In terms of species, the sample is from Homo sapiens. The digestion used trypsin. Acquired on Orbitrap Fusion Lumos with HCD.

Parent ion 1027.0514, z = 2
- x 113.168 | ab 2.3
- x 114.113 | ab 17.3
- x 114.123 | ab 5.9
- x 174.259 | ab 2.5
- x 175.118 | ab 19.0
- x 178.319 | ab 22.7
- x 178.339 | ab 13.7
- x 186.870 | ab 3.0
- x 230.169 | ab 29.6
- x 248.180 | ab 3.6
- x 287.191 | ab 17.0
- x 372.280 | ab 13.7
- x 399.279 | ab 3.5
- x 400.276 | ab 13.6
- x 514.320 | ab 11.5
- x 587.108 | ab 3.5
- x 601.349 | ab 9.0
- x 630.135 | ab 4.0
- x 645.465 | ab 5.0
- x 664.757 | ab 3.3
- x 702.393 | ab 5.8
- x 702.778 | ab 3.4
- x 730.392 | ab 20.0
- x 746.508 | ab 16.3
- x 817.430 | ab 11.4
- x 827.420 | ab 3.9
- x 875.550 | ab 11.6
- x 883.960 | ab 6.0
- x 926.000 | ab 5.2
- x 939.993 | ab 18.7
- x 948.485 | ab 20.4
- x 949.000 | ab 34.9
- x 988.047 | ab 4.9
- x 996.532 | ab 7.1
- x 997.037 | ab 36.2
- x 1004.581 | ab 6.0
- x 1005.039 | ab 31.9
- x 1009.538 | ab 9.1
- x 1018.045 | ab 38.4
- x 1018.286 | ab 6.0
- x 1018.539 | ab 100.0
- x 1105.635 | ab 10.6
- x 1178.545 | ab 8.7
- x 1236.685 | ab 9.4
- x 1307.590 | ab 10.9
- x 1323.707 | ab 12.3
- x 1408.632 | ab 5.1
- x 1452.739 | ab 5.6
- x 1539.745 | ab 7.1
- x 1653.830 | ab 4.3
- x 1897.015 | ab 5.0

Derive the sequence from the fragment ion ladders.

Precursor neutral mass is 2052.088 Da (m/z 1027.0514, charge state 2+).

The y ions, taken from the C-terminus, build up from water plus a proton (19.018):
y1 175.118: +156.100 = R
y3 645.465: +470.347 = a gap that could be K(+229.16) + L/I
y4 746.508: +101.043 = T
y5 875.550: +129.042 = E
y6 1004.581: +129.031 = E
y7 1105.635: +101.054 = T
y8 1236.685: +131.050 = M
y9 1323.707: +87.022 = S
y10 1452.739: +129.032 = E
y12 1653.830: +201.091 = a gap that could be N + S
What is left from the last y ion to MH+: 399.27 = a gap that could be A + V, or G + L/I, after taking off the terminal +229.16

Take a proton (1.007) as the start and read the b series from the N-terminus:
b1 287.191: +286.184 = G with the terminal +229.16
b2 400.276: +113.085 = L/I
b3 514.320: +114.044 = N
b4 601.349: +87.029 = S
b5 730.392: +129.043 = E
b6 817.430: +87.038 = S
b? 1178.545: +361.115 = a stretch of undetermined residues
b? 1307.590: +129.045 = E
b? 1408.632: +101.042 = T
The last b ion falls 626.45 short of MH+ minus water, which corresponds to a stretch of undetermined residues

The steps fix [TMT6plex]-GLNSESMTEET(470.347 Da)R, where a mass stands for residues that they leave open. L = Leu or Ile.

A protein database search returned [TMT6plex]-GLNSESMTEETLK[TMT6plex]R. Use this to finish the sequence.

470.347 = LK[TMT6plex] (calculated 470.342)
Calculated mass 2052.093 Da; observed 2052.088 Da.

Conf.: 99%
Annotated peaks:
- y1, 175.118
- cleaved tag, 230.169
- b1, 287.191
- a2, 372.280
- b2, 400.276
- b3, 514.320
- b4, 601.349
- y3, 645.465
- a5, 702.393
- b5, 730.392
- y4, 746.508
- b6, 817.430
- y12++, 827.420
- y5, 875.550
- y13++, 883.960
- b13++, 939.993
- y6, 1004.581
- parent-H2O++, 1018.045
- parent-NH3++, 1018.539
- y7, 1105.635
- b9, 1178.545
- y8, 1236.685
- b10, 1307.590
- y9, 1323.707
- b11, 1408.632
- y10, 1452.739
- y12, 1653.830